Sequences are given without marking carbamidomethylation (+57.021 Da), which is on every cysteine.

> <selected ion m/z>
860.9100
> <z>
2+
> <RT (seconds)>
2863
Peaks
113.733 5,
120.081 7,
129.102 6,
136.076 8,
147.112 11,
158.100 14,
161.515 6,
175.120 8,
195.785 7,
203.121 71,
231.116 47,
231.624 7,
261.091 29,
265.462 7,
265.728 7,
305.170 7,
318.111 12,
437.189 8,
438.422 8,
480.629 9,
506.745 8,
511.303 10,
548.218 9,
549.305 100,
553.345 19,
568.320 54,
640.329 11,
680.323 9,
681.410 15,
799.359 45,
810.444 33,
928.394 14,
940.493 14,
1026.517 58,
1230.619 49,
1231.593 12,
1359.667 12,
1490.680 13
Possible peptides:
  MVMEGFSEEIGNHLK - 99%
Monoisotopic mass: 1719.7960 Da
Precursor error: +5.5 ppm
Explained intensity: 58%
Cleavages seen: 10 of 14
Protein: Kinesin-like protein KIF1B (KIF1B, O60333)
Residues: 1098-1112
Fragment annotation: 120.081 F immonium; 129.102 y1-H2O; 147.112 y1; 203.121 a2; 231.116 b2; 261.091 internal ME; 318.111 internal MEG; 511.303 y4; 548.218 b5; 568.320 y5; 680.323 y12^2; 681.410 y6; 810.444 y7; 1026.517 y9; 1230.619 y11; 1359.667 y12; 1490.680 y13

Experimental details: Sample from Homo sapiens. Protein cleavage by trypsin. Fragmentation | HCD.